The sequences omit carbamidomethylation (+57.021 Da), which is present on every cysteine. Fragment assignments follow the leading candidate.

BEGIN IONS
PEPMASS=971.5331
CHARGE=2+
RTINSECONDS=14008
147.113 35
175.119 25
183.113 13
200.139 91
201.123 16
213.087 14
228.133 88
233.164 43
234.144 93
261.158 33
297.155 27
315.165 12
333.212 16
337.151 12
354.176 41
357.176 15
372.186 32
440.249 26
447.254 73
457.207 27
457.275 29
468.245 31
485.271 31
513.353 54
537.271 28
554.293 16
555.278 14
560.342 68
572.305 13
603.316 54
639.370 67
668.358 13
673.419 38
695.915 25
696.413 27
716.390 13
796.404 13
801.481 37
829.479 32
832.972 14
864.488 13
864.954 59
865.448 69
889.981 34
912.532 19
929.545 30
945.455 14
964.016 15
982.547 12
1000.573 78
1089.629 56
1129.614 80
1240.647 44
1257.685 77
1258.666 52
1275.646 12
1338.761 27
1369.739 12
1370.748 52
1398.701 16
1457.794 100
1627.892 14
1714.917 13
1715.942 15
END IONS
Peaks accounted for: {"y_1 +K": 147.113, "y_2 +S": 234.144, "y_3 +V": 333.212, "y_4 +N": 447.254, "y_5 +L": 560.342, "y_6 +I": 673.419, "y_7 +Q": 801.481, "y_8 +Q": 929.545, "y_9 +A": 1000.573, "y_10 +E": 1129.614, "y_11 +Q": 1257.685, "y_12 +L": 1370.748, "y_13 +S": 1457.794, "y_15 +GL": 1627.892, "y_16 +S": 1714.917, "b_2 +NL": 228.133, "b_3 +S": 315.165, "b_4 +G": 372.186, "b_5 +L": 485.271, "b_6 +S": 572.305, "y_11-NH3": 1240.647, "b_3-H2O": 297.155, "b_4-H2O": 354.176, "b_5-NH3": 468.245, "b_6-H2O": 554.293, "b_6-NH3": 555.278, "b_7-NH3": 668.358, "a_2": 200.139, "a_5": 457.275, "int LS-H2O": 183.113, "int LS": 201.123}
Match: NLSGLSLQEAQQILNVSK (0.99)
PTMs: none | Elemental formula: C83H144N24O29 | Bond coverage: 16 of 17 | Taxon: Homo sapiens | Measured neutral mass: 1941.052 Da | Order not shown by the fragments: N1-L2

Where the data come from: Source organism: Homo sapiens. Sample details: strain: K562; treatment: none (nuclear proteome); extract: nuclear extract, FASP digest; method: label-free, SAX fractionation; fraction: SAX pH 8. MS2 fragmentation method: HCD.